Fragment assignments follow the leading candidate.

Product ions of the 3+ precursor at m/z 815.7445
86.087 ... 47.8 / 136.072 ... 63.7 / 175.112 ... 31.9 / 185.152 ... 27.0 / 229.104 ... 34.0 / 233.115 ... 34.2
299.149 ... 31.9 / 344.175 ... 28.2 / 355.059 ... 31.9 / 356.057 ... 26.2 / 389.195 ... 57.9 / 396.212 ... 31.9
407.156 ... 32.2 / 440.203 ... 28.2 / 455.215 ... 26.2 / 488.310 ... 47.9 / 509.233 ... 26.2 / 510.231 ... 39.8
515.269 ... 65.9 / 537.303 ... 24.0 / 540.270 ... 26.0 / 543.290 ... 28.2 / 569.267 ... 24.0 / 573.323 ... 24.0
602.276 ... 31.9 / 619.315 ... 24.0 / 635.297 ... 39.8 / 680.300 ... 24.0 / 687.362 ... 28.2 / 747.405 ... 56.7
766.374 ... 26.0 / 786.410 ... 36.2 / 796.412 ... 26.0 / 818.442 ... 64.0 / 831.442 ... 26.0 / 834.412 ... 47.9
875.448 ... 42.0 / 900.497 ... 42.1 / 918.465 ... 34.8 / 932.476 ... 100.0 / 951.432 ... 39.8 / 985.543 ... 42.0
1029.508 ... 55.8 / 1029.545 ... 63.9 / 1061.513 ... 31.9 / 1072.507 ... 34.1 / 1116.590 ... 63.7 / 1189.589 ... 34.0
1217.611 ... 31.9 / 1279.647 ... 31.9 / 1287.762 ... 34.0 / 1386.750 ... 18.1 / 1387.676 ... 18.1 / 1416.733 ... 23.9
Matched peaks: y(4) = 488.31; y(7) = 747.41; y(8) = 818.44; y(9) = 875.45; y(10) = 932.48; y(11) = 1029.55; y(11)++ = 515.27; y(13) = 1279.65; b(9)-H2O = 985.54
Top candidate: FSLSLENVLYYSPGGAGSDTLVR
Probability: 90%
Other contenders: none found
Calculated monoisotopic mass: 2444.2224 Da | Bond coverage: 7 of 22 | Precursor neutral mass: 2444.212 Da | Order not shown by the fragments: F1-Y10, Y11-S12, G17-D19, T20-R23

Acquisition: The sample originates from Homo sapiens. Conditions of this sample: strain: induced pluripotent stem cell line 606A1, passage 46; material: cell lysate. The protease here was trypsin. Analysis was carried out on TripleTOF 5600.